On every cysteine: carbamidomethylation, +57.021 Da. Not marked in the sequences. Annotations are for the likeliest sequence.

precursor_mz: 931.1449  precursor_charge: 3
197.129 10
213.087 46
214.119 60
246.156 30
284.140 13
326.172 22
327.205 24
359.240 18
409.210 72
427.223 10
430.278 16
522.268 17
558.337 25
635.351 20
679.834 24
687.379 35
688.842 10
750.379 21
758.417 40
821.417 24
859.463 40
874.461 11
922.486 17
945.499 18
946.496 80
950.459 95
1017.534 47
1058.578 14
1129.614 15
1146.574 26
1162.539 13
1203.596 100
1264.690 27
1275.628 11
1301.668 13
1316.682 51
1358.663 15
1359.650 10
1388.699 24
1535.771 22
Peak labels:
* 246.16 = y2 +AR
* 359.24 = y3 +L
* 430.28 = y4 +A
* 558.34 = y5 +Q
* 687.38 = y6 +E
* 758.42 = y7 +A
* 859.46 = y8 +T
* 946.50 = y9 +S
* 1017.53 = y10 +A
* 1146.57 = y11 +E
* 1203.60 = y12 +G
* 1316.68 = y13 +I
* 522.27 = b5
* 635.35 = b6 +L
* 750.38 = b7 +D
* 821.42 = b8 +A
* 950.46 = b9 +E
* 1162.54 = b11 +PD
* 1275.63 = b12 +L
* 688.84 = b13²⁺ +T
* 1358.66 = b13-H2O
* 679.83 = b13-H2O²⁺
* 213.09 = internal PD
* 326.17 = internal PDL
* 427.22 = internal PDLT
Possible peptides: {"GVHDLLDAEPDLTVIGEASTAEQALAR": "firm"}
Elemental formula: C119H195N33O44
Theoretical neutral mass: 2790.4036 Da
Mass error: +3.3 ppm
Bond coverage: 20 of 26
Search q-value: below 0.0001
Observed mass: 2790.413 Da

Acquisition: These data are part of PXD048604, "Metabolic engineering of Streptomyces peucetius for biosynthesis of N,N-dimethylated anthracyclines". Organism: Streptomyces peucetius subsp. caesius. Proteins were subjected to digestion with trypsin. The fragmentation method was HCD, and the measurements were made on Q Exactive HF.